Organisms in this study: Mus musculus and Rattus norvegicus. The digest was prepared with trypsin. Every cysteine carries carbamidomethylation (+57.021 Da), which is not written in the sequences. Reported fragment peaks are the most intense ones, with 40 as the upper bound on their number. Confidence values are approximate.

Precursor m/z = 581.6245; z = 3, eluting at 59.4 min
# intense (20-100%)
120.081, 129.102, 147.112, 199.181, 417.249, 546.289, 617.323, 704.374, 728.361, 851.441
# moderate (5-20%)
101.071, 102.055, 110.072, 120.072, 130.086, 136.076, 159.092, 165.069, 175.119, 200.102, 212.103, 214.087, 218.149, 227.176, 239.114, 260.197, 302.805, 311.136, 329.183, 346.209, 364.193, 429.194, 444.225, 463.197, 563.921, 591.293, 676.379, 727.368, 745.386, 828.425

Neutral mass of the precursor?
Evaluating 3 × (m/z − 1.00728) gives 1741.852 Da.

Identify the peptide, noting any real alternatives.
{"KWEFIFM(ox)QAEAQAK": "99%"}

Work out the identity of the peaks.
Q immonium = 101.071; E immonium = 102.055; F immonium = 120.081; y1-H2O = 129.102; y1-NH3 = 130.086; y1 = 147.112; W immonium = 159.092; internal QA = 200.102; y2 = 218.149; y3-NH3 = 329.183; y3 = 346.209; y7-H2O^2+ = 364.193; y4 = 417.249; b3 = 444.225; internal WEF = 463.197; y5 = 546.289; b4 = 591.293; y6 = 617.323; a5 = 676.379; b5 = 704.374; y7-H2O = 727.368; y7-NH3 = 728.361; y7 = 745.386; y8-CH4SO = 828.425; b6 = 851.441